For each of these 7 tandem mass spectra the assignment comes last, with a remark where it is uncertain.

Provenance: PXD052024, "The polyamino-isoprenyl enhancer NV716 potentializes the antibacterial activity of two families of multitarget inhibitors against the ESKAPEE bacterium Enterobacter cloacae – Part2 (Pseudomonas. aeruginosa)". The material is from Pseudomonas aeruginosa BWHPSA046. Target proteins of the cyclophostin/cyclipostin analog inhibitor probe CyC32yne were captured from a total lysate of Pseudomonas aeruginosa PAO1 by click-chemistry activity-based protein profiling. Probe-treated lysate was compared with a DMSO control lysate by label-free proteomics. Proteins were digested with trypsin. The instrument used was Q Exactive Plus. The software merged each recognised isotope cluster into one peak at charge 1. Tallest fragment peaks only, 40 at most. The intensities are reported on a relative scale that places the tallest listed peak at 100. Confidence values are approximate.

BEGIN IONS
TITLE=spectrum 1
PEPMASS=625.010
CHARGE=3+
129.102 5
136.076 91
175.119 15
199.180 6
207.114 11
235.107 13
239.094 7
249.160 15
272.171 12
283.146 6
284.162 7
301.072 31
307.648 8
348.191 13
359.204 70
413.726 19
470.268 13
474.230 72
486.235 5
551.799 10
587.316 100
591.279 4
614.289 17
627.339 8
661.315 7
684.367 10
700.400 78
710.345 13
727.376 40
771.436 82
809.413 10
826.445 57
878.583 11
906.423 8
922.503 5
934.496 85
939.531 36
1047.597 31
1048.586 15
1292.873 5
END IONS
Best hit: (+43.01)-AQDKQLVIYALLDSPR - favoured or AQDK(+43.01)QLVIYALLDSPR - outside chance
These differ only in where the modification sits.
Observed mass: 1872.008 Da
Identified fragments for the first candidate:
* 587.316 = y5
* 136.076 = imm(Y)
* 934.496 = y8
* 771.436 = y7
* 700.400 = y6
* 474.230 = y4
* 359.204 = y3
* 826.445 = b7
* 727.376 = b6
* 939.531 = b8
* 1047.597 = y9
* 413.726 = b7++
* 614.289 = b5
* 175.119 = y1
* 470.268 = b8++
* 710.345 = b6-NH3
* 235.107 = b4-NH3++
* 348.191 = int IYA
* 272.171 = y2
* 809.413 = b7-NH3
* 551.799 = b9++
* 307.648 = b5++
* 486.235 = b4
* 922.503 = b8-NH3

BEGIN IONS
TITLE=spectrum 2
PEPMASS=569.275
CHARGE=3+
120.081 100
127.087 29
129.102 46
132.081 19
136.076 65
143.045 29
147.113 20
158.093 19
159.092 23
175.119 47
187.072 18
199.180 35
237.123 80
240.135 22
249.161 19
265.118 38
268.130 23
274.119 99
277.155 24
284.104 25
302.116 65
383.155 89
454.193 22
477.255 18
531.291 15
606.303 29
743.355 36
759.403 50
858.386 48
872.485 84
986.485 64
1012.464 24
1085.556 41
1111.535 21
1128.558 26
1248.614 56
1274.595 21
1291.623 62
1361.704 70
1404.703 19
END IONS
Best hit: DWLYVK(+43.01)DHC(+57.02)SAIR - favoured
Observed mass: 1704.803 Da
Identified fragments:
* 274.119 = a2
* 136.076 = imm(Y)
* 302.116 = b2
* 1291.623 = y10
* 858.386 = y7
* 175.119 = y1
* 743.355 = y6
* 606.303 = y5
* 1128.558 = y9
* 284.104 = b2-H2O
* 1012.464 = y8-NH3
* 159.092 = imm(W)
* 1111.535 = y9-NH3
* 1274.595 = y10-NH3
* 1404.703 = y11
* 158.093 = y1-NH3

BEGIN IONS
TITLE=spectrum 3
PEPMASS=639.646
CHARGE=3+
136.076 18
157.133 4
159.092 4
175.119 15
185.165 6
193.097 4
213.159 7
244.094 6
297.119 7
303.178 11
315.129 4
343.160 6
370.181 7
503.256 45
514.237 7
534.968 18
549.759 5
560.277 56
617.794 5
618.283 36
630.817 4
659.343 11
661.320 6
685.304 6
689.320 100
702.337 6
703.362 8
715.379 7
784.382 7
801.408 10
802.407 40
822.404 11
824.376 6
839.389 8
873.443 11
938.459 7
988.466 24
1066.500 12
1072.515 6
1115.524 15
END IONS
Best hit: K(+43.01)QC(+57.02)KNVQDAIADAEQR - uncertain or KQC(+57.02)K(+43.01)NVQDAIADAEQR - uncertain
These differ only in where the modification sits.
Observed mass: 1915.916 Da
Identified fragments for the first candidate:
* 689.320 = y6
* 503.256 = y4
* 802.407 = y7
* 618.283 = y5
* 988.466 = y9
* 1115.524 = b9
* 175.119 = y1
* 303.178 = y2
* 873.443 = y8
* 801.408 = b6
* 784.382 = b6-NH3
* 514.237 = b8-NH3++
* 343.160 = b5-NH3++
* 244.094 = int QD
* 685.304 = b5-NH3
* 702.337 = b5
* 549.759 = b9-NH3++
* 315.129 = int QDA

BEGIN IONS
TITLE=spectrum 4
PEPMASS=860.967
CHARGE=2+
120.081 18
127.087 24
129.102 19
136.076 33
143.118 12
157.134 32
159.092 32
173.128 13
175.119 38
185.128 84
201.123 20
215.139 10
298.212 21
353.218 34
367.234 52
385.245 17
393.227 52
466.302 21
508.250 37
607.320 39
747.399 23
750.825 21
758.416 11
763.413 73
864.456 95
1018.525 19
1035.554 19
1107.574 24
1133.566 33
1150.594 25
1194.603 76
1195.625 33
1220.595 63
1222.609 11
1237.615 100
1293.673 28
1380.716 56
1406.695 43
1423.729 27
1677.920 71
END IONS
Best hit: ALISVSDK(+43.01)TGVVDFAR - probable
Explained intensity: 65%
Bond coverage: 12 of 15
Observed mass: 1719.919 Da
Identified fragments:
* 1237.615 = y11
* 864.456 = y8
* 185.128 = b2
* 763.413 = y7
* 1220.595 = y11-NH3
* 393.227 = y3
* 367.234 = b4-H2O
* 1406.695 = y13-NH3
* 607.320 = y5
* 175.119 = y1
* 508.250 = y4
* 1133.566 = y10-NH3
* 157.134 = a2
* 1423.729 = y13
* 1150.594 = y10
* 466.302 = b5-H2O
* 298.212 = b3
* 201.123 = int IS
* 1035.554 = y9
* 1018.525 = y9-NH3
* 120.081 = imm(F)
* 385.245 = b4
* 173.128 = int IS-CO

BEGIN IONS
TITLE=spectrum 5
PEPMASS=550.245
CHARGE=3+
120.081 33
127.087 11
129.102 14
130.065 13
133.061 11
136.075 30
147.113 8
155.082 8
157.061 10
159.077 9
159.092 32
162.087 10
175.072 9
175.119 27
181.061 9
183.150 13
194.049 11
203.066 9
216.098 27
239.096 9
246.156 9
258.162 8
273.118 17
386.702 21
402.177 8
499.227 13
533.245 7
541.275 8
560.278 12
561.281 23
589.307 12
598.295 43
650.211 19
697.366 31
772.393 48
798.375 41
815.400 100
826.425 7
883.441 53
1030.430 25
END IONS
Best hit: DC(+57.02)SSAELAPEEK(+43.01)NR - uncertain
Observed mass: 1647.713 Da
Identified fragments:
* 815.400 = y6
* 798.375 = y6-NH3
* 175.119 = y1
* 650.211 = b6
* 589.307 = y4

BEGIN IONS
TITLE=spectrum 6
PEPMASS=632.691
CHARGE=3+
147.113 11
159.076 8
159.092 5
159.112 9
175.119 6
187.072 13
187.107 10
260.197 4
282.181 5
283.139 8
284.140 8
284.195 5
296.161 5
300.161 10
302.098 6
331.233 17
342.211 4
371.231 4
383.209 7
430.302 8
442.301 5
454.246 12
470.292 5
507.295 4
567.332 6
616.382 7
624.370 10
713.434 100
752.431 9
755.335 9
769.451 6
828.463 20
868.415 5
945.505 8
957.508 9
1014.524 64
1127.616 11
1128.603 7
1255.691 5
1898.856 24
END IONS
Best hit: VSLGLK(+43.01)QLGEDPWVAIK - probable
Explained intensity: 81%
Bond coverage: 12 of 16
Observed mass: 1895.051 Da
Identified fragments:
* 713.434 = y6
* 1014.524 = y9
* 828.463 = y7
* 331.233 = y3
* 187.072 = int GE
* 454.246 = int PWVA
* 1127.616 = y10
* 147.113 = y1
* 187.107 = b2
* 624.370 = b6-NH3
* 159.112 = a2
* 957.508 = y8
* 752.431 = b7-NH3
* 430.302 = y4
* 284.140 = int PW
* 159.076 = int GE-CO
* 616.382 = y5
* 383.209 = int PWV
* 769.451 = b7
* 567.332 = int PWVAI
* 302.098 = int GED
* 159.092 = imm(W)
* 442.301 = a5
* 282.181 = b3-H2O
* 284.195 = int LGL
* 470.292 = b5
* 371.231 = int SLGL
* 260.197 = y2
* 342.211 = int GLK(+43.01)

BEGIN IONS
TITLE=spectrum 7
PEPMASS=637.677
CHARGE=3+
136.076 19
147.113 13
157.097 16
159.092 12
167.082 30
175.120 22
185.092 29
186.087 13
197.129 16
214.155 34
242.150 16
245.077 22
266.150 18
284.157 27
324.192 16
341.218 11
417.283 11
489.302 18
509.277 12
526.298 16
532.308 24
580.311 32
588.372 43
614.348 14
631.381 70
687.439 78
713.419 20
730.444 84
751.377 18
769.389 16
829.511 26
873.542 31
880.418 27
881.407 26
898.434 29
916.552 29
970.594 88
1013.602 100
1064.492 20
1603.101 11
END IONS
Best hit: QIVANAGDEPSVVVDK(+43.01)VK - probable
Explained intensity: 67%
Bond coverage: 12 of 17
Observed mass: 1910.009 Da
Identified fragments:
* 1013.602 = y9
* 730.444 = y6
* 631.381 = y5
* 214.155 = a2
* 580.311 = b6-NH3
* 167.082 = int PS-H2O
* 898.434 = b9
* 916.552 = y8
* 185.092 = int PS
* 880.418 = b9-H2O
* 829.511 = y7
* 881.407 = b9-NH3
* 532.308 = y4
* 245.077 = int DE
* 1064.492 = b11-H2O
* 713.419 = y6-NH3
* 751.377 = b8-H2O
* 526.298 = b5
* 769.389 = b8
* 157.097 = int PS-CO
* 242.150 = b2
* 324.192 = b3-NH3
* 614.348 = y5-NH3
* 186.087 = int AN
* 147.113 = y1
* 509.277 = b5-NH3
* 341.218 = b3
* 417.283 = y3